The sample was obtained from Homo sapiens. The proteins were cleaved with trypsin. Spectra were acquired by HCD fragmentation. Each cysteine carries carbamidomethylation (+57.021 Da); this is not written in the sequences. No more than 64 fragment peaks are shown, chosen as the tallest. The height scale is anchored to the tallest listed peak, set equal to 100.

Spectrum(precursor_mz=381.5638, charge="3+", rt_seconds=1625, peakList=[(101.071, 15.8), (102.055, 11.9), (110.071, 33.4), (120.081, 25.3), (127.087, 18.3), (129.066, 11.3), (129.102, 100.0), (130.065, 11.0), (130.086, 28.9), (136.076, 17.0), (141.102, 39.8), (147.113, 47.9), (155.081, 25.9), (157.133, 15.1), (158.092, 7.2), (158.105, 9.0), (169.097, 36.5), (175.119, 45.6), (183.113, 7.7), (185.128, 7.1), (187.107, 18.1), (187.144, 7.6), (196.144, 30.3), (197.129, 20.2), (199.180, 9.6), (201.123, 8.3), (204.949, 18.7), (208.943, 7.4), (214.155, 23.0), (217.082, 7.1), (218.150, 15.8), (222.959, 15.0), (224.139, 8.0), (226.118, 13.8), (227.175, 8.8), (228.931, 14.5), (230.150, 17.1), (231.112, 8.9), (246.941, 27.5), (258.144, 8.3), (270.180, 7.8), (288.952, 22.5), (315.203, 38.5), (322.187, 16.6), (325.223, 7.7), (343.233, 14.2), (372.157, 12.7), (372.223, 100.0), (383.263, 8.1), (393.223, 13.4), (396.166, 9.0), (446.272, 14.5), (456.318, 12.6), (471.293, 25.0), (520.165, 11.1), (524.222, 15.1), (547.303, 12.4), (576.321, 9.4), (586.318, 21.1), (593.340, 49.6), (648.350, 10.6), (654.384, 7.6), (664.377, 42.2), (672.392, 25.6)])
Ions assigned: y1+ 147.113, y2+ 218.150, y3+ 315.203, y3++ 158.105, y4+ 372.223, y5+ 471.293, y6+ 586.318, b2+ 230.150, b3+ 343.233, b4+ 456.318, b6+ 672.392, y1-H2O+ 129.102, y1-NH3+ 130.086, y2-NH3+ 201.123, b3-H2O+ 325.223, b5-H2O++ 270.180, b6-H2O+ 654.384, int(GPA) 226.118
Top candidate: TKLLTDVGPAK, 0.99
Mods: none; Formula: C51H91N13O16; Theoretical neutral mass: 1141.6707 Da; Precursor mass error: -1.0 ppm; Cleavages seen: 9 of 10; Protein: Cilia- and flagella-associated protein 52 (CFAP52, Q8N1V2); Location: 236-246; Protein's organism: Homo sapiens